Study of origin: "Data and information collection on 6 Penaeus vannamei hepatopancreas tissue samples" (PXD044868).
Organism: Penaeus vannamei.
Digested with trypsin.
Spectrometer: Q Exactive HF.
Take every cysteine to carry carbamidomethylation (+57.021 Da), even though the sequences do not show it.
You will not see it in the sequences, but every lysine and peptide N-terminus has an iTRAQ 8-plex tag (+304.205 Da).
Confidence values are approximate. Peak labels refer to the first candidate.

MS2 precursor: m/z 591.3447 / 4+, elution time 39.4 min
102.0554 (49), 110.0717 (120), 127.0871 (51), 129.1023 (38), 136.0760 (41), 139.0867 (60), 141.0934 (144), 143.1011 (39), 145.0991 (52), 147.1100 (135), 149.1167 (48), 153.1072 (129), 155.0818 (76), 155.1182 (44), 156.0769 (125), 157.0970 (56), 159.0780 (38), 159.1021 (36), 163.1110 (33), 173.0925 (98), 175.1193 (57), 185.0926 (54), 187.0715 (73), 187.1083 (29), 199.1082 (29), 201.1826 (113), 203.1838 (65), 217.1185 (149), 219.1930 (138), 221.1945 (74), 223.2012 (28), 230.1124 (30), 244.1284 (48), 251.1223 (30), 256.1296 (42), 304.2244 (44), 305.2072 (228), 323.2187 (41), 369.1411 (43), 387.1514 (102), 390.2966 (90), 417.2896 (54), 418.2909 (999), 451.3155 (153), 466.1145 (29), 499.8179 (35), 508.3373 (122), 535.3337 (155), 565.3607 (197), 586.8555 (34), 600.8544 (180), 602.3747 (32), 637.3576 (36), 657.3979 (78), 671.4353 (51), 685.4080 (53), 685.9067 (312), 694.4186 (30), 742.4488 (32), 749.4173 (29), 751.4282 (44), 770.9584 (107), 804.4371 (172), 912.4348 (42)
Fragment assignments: 451.3155 [y1], 508.3373 [y2], 565.3607 [y3], 751.4282 [y5], 499.8179 [b3^2], 535.3337 [b4^2], 600.8544 [b5^2], 657.3979 [b6^2], 685.9067 [b7^2], 742.4488 [b8^2], 770.9584 [b9^2], 102.0554 [immonium E]
Peptide call: KNFAMLGIGAGEGGK (confident)
Monoisotopic mass: 2361.3607 Da
Intensity explained: 25%
Bond coverage: 11 of 14
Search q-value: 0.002
Source protein: E1 ubiquitin-activating enzyme (C7M84_022108, A0A423U7J2)
Species: Penaeus vannamei
Neutral mass: 2361.350 Da
Peptide ends: one end was not made by the enzyme
Residues the ladder does not order: K1-F3, G11-E12